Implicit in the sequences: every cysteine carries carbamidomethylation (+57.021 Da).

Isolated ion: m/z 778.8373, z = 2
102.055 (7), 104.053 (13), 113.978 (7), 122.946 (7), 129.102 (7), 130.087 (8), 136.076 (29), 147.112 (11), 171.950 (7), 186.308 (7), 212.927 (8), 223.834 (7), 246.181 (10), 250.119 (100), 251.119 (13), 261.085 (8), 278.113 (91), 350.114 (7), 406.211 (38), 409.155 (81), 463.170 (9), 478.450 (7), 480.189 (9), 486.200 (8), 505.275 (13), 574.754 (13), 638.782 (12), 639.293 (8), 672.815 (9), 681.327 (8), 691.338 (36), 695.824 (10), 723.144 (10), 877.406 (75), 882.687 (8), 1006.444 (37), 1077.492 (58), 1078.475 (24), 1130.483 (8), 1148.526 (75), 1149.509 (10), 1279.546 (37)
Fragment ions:
  147.112 y1+
  246.181 y2+
  406.211 y3+
  505.275 y4+
  691.338 y6+
  877.406 y8+
  1006.444 y9+
  1077.492 y10+
  1148.526 y11+
  1279.546 y12+
  278.113 b2+
  409.155 b3+
  480.189 b4+
  129.102 y1-H2O+
  130.087 y1-NH3+
  261.085 b2-NH3+
  463.170 b4-NH3+
  250.119 a2+
  102.055 imm(E)
  104.053 imm(M)
  136.076 imm(Y)
Peptide: NYMAAEGEGEVCVK 0.99
Monoisotopic mass: 1555.6647 Da; Error: -3.0 ppm; Explained intensity: 79%; Cleavages seen: 10 of 13; Observed mass: 1555.660 Da

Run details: Organism: Homo sapiens. Conditions of this sample: material: colorectal tissue, microdissected cells (FFPE); clinical group: adenoma. Which fragmentation method? HCD.